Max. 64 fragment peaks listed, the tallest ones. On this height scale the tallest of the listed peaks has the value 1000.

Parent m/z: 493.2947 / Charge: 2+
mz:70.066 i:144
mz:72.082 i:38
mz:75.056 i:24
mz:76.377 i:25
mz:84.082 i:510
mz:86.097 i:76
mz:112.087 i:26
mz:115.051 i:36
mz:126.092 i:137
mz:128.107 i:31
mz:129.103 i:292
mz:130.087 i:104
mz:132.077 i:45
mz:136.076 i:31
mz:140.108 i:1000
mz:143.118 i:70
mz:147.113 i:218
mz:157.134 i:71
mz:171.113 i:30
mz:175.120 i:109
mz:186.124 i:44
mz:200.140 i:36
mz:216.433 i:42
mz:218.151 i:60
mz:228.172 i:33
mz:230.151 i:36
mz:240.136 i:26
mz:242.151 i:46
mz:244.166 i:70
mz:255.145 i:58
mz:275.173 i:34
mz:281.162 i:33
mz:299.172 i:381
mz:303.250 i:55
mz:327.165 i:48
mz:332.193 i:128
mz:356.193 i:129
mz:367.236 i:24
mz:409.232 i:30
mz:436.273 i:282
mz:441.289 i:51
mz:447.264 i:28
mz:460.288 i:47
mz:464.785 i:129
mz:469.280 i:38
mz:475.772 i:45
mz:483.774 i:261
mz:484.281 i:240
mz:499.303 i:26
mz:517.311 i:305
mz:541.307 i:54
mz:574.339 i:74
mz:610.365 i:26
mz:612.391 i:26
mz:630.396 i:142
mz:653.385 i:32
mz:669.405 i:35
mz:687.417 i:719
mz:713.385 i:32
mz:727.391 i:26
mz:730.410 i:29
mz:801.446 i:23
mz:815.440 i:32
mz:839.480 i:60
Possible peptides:
1) GGK[Propionyl]GLGKGGAK [fairly confident]
PTMs: propionylation on K3; Theoretical neutral mass: 984.5716 Da; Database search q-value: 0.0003
Matched peaks:
imm K-NH3: 84.082
imm L/I: 86.097
b2+: 115.051
y1-H2O+: 129.103
y1-NH3+: 130.087
int. GL-CO: 143.118
y1+: 147.113
int. GL: 171.113
int. GK: 186.124
y2-H2O+: 200.140
y2+: 218.151
int. GK[Propionyl]: 242.151
y3+: 275.173
b3-H2O+: 281.162
b3+: 299.172
y4+: 332.193
b4+: 356.193
y9++: 436.273
y5+: 460.288
y10++: 464.785
b5+: 469.280
y6+: 517.311
y7+: 630.396
y8+: 687.417
b10+: 839.480

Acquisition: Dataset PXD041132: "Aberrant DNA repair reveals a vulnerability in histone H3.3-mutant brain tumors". Sample from Homo sapiens. Total extracts run on SDS-PAGE; histone and SNAP-H3.3 bands excised, propionylated, trypsin digested, C8 StageTip cleaned; C18 nanoLC 50-min gradient, Q Exactive HF DDA top10. Digestion: trypsin. MS/MS on Q Exactive HF, fragmentation by HCD.